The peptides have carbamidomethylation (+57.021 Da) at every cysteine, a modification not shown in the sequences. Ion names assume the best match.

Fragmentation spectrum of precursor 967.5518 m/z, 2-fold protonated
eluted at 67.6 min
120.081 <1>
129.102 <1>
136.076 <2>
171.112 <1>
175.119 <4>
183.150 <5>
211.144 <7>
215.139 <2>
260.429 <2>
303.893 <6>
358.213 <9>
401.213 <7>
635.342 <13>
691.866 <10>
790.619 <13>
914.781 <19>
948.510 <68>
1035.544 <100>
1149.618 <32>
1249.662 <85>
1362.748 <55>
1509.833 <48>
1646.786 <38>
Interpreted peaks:
m/z 1035.544: y9
m/z 1249.662: y11
m/z 948.510: y8
m/z 1362.748: y12
m/z 1509.833: y13
m/z 358.213: y3-NH3
m/z 211.144: PL internal
m/z 183.150: PL-CO internal
m/z 175.119: y1
m/z 215.139: b2
m/z 120.081: imm(F)
Matches: {"LTPLFLTLSPFLSELSR": "90%"}
Error: -1.8 ppm | Bond coverage: 7 of 16 | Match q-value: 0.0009 | Stretches of unproven order: L1-T2, P3-L4, T7-L8, P10-S16

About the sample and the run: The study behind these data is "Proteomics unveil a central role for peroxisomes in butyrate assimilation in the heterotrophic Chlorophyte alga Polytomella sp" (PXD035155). Species sampled: Polytomella sp. SAG 198.80. Experimental condition: strain: SAG 198.80; material: cells; medium: HAP medium with acetate (1 gC/L); time: exponential growth phase. Proteolysis was carried out with trypsin. MS/MS acquired on Q Exactive HF.